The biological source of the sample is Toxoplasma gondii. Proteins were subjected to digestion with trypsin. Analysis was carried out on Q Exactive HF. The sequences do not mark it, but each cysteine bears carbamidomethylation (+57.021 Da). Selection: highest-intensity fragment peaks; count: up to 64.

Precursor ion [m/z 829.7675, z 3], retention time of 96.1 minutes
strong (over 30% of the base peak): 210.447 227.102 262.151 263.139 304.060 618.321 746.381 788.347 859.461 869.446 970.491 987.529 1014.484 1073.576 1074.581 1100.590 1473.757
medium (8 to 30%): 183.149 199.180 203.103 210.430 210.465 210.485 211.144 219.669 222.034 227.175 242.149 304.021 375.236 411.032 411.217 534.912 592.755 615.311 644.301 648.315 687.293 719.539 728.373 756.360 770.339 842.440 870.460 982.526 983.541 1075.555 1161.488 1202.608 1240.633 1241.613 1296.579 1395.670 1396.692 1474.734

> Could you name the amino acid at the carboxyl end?
That is arginine (R).

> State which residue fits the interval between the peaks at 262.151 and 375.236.
Gap of 113.085 observed, consistent with residue mass 113.084 for leucine or isoleucine (L/I).

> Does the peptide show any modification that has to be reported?
Yes, modified as follows: oxidation on M7.

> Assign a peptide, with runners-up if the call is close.
LLPLEAM(ox)ETPEFLQLQNEISR
Assignment confidence: very high, 99%
Other contenders: none

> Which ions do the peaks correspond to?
{"y2": 262.151, "y3": 375.236, "y5": 618.321, "y6": 746.381, "y7": 859.461, "y8": 987.529, "y9": 1100.590, "y12": 1473.757, "b2": 227.175, "b11": 1240.633, "y6-H2O": 728.373, "y7-NH3": 842.440, "y8-NH3": 970.491, "a2": 199.180, "internal PEFLQ": 615.311}

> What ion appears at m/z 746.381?
It is y6 at m/z 746.381: the last 6 residues (QNEISR), charge 1+.

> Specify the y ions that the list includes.
y2, y3, y5, y6, y7, y8, y9 and y12.

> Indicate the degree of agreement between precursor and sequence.
With a calculated m/z of 829.7648, the error comes to +3.2 ppm.